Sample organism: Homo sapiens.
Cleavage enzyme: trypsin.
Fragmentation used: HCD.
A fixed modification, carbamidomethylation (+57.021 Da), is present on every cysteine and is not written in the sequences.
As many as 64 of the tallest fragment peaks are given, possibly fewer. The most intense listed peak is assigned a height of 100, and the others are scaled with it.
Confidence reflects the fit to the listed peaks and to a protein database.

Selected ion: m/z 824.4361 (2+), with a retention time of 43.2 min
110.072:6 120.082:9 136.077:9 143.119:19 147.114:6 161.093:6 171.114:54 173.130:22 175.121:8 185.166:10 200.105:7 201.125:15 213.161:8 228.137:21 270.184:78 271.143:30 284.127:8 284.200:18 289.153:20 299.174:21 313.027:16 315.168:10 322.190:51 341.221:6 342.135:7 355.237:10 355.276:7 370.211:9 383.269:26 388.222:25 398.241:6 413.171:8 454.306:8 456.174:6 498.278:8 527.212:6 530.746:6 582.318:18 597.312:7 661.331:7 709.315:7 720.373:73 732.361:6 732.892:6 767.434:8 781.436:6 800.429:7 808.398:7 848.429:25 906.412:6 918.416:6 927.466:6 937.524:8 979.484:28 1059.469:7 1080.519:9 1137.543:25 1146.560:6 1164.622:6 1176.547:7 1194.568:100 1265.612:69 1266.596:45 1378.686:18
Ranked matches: not identified
Observed mass: 1646.858 Da